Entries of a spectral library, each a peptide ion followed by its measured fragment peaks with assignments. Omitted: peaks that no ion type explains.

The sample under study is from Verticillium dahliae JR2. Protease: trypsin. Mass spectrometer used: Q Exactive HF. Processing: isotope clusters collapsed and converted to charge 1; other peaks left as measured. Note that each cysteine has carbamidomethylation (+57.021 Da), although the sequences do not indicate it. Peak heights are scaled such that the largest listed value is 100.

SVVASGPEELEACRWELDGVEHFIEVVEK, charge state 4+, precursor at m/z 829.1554
258.145	58	y2-18
276.155	36	y2
286.176	100	b3
339.201	11	b4-18
356.145	19	int(PEE)
357.214	22	b4
375.224	25	y3
474.296	24	y4
603.333	21	y5
716.419	27	y6
863.495	28	y7
957.450	16	b17(2+)
986.471	19	y25(3+)
1000.549	18	y8
1108.546	17	y18(2+)
1129.586	46	y9
1229.606	19	y20(2+)
1285.679	42	y11
1400.700	16	y12
Confidence: 99%

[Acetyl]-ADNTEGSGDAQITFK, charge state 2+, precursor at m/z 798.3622
114.055	27	b1
120.081	7	immonium F
129.103	21	y1-18
130.087	15	y1-17
147.113	53	y1
198.088	14	int(NT-18)
200.103	7	int(AQ)
216.100	8	int(NT)
229.082	30	b2
230.078	52	int(DN)
294.181	55	y2
313.115	34	int(DNT-18)
331.126	10	int(DNT)
343.124	15	b3
395.229	100	y3
426.161	86	b4-18
444.173	44	b4
508.314	44	y4
555.201	16	b5-18
636.367	13	y5
707.404	27	y6
879.457	32	y8
966.487	14	y9
1023.513	89	y10
1152.553	14	y11
Confidence: 99%

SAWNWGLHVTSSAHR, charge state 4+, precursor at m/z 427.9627
131.082	76	a2
158.093	3	y1-17
159.077	19	b2
159.091	100	immonium W
173.130	3	int(VT-28)
175.119	29	y1
201.124	3	int(VT)
209.140	7	int(HV-28)
230.129	6	int(AW-28)
237.134	7	int(HV)
258.123	2	int(AW)
273.135	8	int(WN-28)
301.129	8	int(WN)
308.172	11	int(GLH)
312.178	11	y2
383.216	6	y3
447.729	3	y8(2+)
470.252	10	y4
557.280	20	y5
658.327	50	y6
757.396	30	y7
894.451	7	y8
1064.566	5	y10
Confidence: 99%

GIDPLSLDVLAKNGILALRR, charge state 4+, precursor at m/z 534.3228
171.113	34	b2
173.128	20	int(LS-28)
175.119	24	y1
183.149	56	int(PL-28)
185.092	22	int(DP-28)
200.140	7	int(AK)
201.123	12	int(LS)
211.144	22	int(PL)
213.087	22	int(DP)
215.102	2	int(DV)
229.118	7	int(ID)
280.164	5	int(PLS-18)
286.140	14	b3
298.176	12	int(PLS)
316.150	14	int(SLD)
326.170	18	int(IDP)
328.185	3	int(LDV)
413.201	6	int(DPLS)
415.218	3	int(SLDV)
456.790	6	y8(2+)
526.283	3	int(PLSLD)
611.398	2	y5-17
628.421	2	y5
653.917	2	y12-17(2+)
811.493	3	y15-17(2+)
876.542	16	y16(2+)
895.540	2	y8-17
1040.668	6	y9
1111.705	24	y10
1224.789	29	y11
1323.863	35	y12
1438.885	51	y13
1551.979	31	y14
1639.000	100	y15
Confidence: 99%

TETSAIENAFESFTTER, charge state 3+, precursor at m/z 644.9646
158.093	5	y1-17
159.077	4	int(SA)
175.119	33	y1
185.129	4	int(AI)
191.118	5	int(AF-28)
203.103	42	a2
213.088	3	b2-18
215.139	5	int(IE-28)
219.113	4	int(AF)
226.083	14	int(EN-18)
231.097	32	b2
242.114	13	int(TSA-18)
243.135	4	int(IE)
244.093	13	int(EN)
249.123	14	int(FT)
260.123	8	int(TSA)
277.118	12	int(FE)
297.119	4	int(ENA-18)
304.163	8	y2
315.128	5	int(ENA)
332.146	13	b3
357.177	3	int(IEN)
388.184	4	y3-17
405.208	22	y3
472.203	14	b5-18
490.215	14	b5
506.257	39	y4
585.287	15	b6-18
603.302	11	b6
653.325	29	y5
714.327	4	b7-18
732.344	6	b7
740.359	100	y6
846.389	4	b8
851.388	14	y7-18
869.402	67	y7
917.419	13	b9
1016.468	55	y8
1087.497	4	y9
Confidence: 99%